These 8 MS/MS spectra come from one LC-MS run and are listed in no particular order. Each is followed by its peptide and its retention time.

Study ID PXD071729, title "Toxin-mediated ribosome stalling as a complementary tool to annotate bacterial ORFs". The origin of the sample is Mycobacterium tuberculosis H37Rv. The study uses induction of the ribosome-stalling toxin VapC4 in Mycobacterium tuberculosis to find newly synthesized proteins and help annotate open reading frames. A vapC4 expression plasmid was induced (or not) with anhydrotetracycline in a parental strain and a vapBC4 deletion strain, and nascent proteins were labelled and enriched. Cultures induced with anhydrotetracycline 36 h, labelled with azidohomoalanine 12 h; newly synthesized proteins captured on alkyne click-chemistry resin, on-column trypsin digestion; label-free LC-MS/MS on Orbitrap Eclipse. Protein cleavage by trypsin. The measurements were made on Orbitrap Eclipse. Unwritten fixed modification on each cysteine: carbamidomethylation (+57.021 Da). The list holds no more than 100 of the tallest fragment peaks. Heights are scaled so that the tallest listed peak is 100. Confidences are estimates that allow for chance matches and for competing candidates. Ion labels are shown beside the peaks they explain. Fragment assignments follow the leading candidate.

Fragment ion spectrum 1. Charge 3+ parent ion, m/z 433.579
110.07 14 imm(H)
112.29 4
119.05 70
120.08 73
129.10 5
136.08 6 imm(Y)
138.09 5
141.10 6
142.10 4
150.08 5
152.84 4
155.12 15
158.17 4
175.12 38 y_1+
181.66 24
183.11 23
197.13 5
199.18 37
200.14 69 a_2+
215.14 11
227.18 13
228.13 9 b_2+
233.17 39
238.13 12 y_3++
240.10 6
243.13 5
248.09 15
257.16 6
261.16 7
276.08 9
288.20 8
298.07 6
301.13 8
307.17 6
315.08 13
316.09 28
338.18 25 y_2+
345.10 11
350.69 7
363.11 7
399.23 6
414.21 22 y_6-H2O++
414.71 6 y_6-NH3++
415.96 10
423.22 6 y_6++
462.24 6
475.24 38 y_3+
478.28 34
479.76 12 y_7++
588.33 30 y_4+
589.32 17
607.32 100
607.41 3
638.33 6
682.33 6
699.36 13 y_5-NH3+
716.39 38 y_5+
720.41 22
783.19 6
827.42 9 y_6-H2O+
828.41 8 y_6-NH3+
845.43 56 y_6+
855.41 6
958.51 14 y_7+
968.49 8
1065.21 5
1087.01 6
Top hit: NLLLEQLHYR (confidence 0.99)
RT: 83.7 min

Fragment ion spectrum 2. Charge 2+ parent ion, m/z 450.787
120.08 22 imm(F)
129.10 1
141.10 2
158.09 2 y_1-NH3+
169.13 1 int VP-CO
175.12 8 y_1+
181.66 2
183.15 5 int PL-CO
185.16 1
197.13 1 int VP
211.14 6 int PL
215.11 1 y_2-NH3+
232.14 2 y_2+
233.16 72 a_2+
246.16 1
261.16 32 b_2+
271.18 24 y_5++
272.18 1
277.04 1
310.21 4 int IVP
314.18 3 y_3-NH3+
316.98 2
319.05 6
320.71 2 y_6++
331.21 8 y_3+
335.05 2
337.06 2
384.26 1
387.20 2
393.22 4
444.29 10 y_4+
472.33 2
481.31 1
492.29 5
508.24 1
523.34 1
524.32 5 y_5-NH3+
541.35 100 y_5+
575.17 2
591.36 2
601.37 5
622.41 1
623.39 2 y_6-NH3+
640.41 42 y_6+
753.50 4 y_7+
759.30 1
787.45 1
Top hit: FIVPLVGR (confidence 0.99)
RT: 91.8 min

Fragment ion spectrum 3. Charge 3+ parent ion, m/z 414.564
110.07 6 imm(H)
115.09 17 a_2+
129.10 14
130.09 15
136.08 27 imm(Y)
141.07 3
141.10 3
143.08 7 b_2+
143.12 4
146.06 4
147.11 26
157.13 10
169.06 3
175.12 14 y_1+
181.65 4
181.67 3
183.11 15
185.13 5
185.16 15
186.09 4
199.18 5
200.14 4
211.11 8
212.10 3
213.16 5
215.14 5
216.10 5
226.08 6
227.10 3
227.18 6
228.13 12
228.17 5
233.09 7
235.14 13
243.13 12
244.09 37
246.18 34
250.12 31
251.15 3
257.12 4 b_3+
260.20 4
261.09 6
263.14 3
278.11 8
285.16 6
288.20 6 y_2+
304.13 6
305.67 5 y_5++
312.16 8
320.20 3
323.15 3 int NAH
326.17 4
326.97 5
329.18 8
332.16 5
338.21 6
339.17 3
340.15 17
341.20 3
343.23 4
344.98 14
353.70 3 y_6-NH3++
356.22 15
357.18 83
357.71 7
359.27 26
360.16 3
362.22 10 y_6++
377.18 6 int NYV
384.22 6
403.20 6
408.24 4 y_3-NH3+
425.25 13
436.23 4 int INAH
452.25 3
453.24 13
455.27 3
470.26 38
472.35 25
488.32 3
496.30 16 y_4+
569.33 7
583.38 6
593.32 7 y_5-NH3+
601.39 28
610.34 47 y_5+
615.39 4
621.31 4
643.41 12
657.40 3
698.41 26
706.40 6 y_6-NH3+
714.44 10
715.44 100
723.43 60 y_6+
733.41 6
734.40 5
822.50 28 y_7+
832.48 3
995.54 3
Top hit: AANYVINAHLR (confidence 0.99)
Probable second peptide in the scan: INELLVK, charge 2, m/z 414.76; its peaks: 147.11 [y_1+]; 228.13 [b_2+]; 246.18 [y_2+]; 357.18 [b_3+]; 359.27 [y_3+]; 470.26 [b_4+]; 472.35 [y_4+]; 601.39 [y_5+]; 715.44 [y_6+]
RT: 58.3 min

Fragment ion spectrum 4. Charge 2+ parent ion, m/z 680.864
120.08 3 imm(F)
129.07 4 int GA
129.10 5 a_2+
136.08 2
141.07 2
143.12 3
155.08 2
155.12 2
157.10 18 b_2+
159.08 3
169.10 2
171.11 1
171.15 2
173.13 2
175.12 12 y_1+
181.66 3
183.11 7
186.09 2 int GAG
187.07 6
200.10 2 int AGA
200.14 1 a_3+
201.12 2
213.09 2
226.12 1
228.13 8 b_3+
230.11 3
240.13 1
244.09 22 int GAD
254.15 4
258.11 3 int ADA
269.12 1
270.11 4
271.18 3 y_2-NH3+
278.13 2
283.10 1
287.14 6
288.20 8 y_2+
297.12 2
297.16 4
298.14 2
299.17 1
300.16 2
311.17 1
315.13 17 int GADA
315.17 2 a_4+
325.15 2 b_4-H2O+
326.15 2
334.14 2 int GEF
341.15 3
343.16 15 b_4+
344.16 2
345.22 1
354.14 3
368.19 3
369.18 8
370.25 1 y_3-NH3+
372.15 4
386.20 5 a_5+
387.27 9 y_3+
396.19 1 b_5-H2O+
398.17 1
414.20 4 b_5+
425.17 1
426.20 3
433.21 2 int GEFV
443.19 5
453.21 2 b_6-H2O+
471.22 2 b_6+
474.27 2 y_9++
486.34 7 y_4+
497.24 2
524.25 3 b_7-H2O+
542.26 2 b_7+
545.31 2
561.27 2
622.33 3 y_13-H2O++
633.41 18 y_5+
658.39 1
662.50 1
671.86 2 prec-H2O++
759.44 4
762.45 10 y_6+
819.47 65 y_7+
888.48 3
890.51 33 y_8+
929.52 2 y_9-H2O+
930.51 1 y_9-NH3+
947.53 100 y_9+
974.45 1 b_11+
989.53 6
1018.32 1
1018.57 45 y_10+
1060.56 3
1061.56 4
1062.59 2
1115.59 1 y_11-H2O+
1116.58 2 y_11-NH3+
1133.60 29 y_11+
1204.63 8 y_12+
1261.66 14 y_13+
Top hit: VGADAGAGEFVVLR (confidence 0.99)
Probable second peptide in the scan: ADIATETLAEGLR, charge 2, m/z 680.36; its peaks: 187.07 [b_2+]; 300.16 [b_3+]; 345.22 [y_3+]; 545.31 [y_5+]; 658.39 [y_6+]; 759.44 [y_7+]; 888.48 [y_8+]; 989.53 [y_9+]; 1060.56 [y_10+]
RT: 83.1 min

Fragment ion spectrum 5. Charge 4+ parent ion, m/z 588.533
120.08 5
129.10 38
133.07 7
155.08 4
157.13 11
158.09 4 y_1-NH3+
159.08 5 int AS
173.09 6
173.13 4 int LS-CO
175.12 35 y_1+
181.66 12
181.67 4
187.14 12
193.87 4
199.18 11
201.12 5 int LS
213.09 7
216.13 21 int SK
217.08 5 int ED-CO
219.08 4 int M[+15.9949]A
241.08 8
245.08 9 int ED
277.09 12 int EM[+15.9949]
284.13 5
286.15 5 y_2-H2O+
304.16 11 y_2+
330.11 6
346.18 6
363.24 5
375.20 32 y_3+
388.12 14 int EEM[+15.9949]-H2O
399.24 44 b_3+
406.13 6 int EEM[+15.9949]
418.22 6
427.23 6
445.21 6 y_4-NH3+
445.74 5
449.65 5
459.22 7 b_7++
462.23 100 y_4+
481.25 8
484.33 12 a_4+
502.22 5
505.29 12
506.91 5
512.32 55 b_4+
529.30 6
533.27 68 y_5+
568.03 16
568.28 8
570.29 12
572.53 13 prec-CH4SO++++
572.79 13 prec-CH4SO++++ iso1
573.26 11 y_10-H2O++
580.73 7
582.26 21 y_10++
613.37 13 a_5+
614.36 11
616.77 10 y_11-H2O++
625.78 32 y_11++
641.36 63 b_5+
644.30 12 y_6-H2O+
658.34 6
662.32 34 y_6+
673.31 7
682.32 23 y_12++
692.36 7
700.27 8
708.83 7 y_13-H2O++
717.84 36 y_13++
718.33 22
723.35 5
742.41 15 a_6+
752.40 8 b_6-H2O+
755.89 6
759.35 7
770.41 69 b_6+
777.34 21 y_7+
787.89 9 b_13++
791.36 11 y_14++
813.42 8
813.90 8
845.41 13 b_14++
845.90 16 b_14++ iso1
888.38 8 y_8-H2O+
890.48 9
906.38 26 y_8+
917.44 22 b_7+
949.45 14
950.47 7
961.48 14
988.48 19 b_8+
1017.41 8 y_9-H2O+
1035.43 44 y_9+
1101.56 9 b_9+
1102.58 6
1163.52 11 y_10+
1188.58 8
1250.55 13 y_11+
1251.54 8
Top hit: RLEIEEM[+15.9949]ALSKEEDEASAER (confidence 0.99)
RT: 64.7 min

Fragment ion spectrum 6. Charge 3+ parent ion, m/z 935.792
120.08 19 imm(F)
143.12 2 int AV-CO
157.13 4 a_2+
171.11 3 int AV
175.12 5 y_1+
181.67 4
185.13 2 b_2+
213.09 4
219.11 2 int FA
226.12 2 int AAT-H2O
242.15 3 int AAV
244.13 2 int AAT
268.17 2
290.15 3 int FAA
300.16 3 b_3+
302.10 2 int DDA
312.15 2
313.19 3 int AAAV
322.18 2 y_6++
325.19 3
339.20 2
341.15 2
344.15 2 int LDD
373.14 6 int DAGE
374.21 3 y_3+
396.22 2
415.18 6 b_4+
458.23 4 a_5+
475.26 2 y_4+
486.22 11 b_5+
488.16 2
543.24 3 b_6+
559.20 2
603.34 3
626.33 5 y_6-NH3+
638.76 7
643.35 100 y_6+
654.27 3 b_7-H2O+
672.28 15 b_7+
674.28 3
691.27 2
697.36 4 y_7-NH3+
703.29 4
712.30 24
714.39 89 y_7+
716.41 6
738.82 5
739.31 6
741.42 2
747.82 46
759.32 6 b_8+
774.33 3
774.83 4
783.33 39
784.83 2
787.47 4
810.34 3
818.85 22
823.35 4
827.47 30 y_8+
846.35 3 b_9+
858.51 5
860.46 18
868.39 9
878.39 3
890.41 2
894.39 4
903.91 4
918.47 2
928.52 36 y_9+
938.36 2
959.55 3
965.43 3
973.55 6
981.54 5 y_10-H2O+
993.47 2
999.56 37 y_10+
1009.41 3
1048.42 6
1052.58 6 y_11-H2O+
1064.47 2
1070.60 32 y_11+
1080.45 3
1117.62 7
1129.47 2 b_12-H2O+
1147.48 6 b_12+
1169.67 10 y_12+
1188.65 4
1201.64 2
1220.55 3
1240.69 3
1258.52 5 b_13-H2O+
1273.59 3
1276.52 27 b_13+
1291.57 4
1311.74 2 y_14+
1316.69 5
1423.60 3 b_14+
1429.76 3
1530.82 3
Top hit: ALDDAGESSSDVEFAAAVAATLAPATAQR (confidence 0.99)
Probable second peptide in the scan: NPETLDDLLPEAFAVAR, charge 2, m/z 935.98; its peaks: 341.15 [b_3+]; 860.46 [y_8+]; 973.55 [y_9+]; 1316.69 [y_12+]; 1429.76 [y_13+]; 1530.82 [y_14+]
RT: 110.2 min

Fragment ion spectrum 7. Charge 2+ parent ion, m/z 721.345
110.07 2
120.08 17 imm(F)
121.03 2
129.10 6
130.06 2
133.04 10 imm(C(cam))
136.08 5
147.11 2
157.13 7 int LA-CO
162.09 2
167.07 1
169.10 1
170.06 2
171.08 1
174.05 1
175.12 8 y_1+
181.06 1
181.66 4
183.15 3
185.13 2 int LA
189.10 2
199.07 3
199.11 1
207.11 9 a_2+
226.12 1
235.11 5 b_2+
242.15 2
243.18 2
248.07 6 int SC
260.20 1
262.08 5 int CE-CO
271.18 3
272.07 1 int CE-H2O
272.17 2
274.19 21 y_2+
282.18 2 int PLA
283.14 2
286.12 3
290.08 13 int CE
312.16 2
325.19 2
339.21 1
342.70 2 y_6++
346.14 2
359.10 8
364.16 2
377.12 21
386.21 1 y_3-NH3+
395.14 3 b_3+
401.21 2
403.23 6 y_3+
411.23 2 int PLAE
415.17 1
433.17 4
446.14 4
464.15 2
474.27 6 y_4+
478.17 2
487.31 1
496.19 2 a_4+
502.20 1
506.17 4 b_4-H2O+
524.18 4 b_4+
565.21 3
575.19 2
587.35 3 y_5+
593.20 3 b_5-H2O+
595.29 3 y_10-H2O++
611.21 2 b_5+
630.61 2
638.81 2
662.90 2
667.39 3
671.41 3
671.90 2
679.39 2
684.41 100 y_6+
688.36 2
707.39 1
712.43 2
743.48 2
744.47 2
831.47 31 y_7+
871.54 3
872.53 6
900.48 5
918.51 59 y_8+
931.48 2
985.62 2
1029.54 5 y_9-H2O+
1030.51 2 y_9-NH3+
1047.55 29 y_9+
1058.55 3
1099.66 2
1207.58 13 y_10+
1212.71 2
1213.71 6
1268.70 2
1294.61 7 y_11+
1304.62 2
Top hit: FSCESFPLAEVR (confidence 0.99)
RT: 89.4 min

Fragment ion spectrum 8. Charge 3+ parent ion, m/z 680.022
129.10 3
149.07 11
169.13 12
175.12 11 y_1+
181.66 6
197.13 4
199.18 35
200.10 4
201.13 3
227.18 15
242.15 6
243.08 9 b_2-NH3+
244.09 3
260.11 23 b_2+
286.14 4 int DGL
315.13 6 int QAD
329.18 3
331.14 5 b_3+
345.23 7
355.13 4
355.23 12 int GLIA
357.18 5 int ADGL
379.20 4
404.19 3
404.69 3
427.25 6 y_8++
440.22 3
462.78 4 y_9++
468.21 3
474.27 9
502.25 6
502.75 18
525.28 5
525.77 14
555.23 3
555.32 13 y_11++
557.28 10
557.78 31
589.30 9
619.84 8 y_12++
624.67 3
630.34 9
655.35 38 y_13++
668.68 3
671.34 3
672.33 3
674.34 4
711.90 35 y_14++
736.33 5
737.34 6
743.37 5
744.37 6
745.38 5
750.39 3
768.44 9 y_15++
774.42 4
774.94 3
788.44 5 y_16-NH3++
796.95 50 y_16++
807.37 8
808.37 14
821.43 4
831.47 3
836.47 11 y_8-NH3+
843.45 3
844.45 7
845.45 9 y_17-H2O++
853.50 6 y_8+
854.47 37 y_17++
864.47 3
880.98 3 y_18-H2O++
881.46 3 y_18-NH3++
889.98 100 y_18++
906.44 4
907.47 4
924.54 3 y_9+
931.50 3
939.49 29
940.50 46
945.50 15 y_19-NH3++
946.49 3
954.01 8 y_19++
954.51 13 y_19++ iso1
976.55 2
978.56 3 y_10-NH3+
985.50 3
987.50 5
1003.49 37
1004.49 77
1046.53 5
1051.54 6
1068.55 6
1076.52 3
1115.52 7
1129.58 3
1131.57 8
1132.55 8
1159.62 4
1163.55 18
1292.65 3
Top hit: MQADGLIAENAAPAGTPVRR (confidence 0.99)
RT: 65.0 min